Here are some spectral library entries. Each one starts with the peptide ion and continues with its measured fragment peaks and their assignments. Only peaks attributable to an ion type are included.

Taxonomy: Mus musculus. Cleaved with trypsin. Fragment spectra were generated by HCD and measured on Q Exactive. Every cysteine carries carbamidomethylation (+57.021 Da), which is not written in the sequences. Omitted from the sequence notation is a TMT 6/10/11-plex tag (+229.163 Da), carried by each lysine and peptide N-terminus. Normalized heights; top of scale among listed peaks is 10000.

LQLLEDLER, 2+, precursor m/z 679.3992
101.071: 341 <imm(Q)>
102.055: 583 <imm(E)>
112.087: 659 <imm(R-NH3)>
157.108: 392 <y1-H2O>
158.093: 1631 <y1-NH3>
175.119: 10000 <y1>
201.124: 633 <DL-CO internal>
215.139: 972 <LE-CO internal>
227.066: 383 <ED-H2O internal>
229.118: 329 <DL internal>
230.170: 9263 <tag ion>
242.150: 420 <QL internal>
243.134: 1122 <LE internal>
245.077: 410 <ED internal>
287.136: 720 <y2-NH3>
304.161: 652 <y2>
315.260: 2529 <a1>
343.255: 4844 <b1>
358.161: 934 <LED internal>
400.219: 490 <y3-NH3>
417.246: 7720 <y3>
443.319: 561 <a2>
471.313: 5352 <b2>
515.248: 426 <y4-NH3>
532.273: 1602 <y4>
556.403: 959 <a3>
584.398: 4185 <b3>
697.481: 1978 <b4>
774.401: 553 <y6>
826.526: 1138 <b5>
887.483: 804 <y7>
941.552: 5161 <b6>
998.522: 681 <y8-NH3>
1015.545: 444 <y8>
1016.546: 519 <y8 13C>
1054.638: 409 <b7>
P(correct): 0.99

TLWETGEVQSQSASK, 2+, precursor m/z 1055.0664
159.091: 285 <imm(W)>
230.170: 10000 <tag ion>
288.120: 271 <ETG internal>
303.223: 1644 <a1>
331.218: 6631 <b1>
376.276: 3149 <y1>
416.307: 1109 <a2>
426.292: 528 <b2-H2O>
444.301: 5229 <b2>
463.308: 2839 <y2>
516.336: 298 <y3-H2O>
534.345: 1221 <y3>
602.385: 1238 <a3>
621.377: 2264 <y4>
630.381: 1965 <b3>
731.428: 1302 <y5-H2O>
749.434: 474 <y5>
759.421: 2352 <b4>
836.469: 1584 <y6>
860.466: 834 <b5>
917.493: 506 <b6>
947.503: 403 <y7-NH3>
964.529: 1113 <y7>
1018.538: 306 <a7>
1019.536: 341 <a7 13C>
1046.538: 2327 <b7>
1063.593: 459 <y8>
1192.637: 388 <y9>
1249.658: 898 <y10>
1273.669: 292 <b9>
1350.702: 486 <y11>
P(correct): 0.99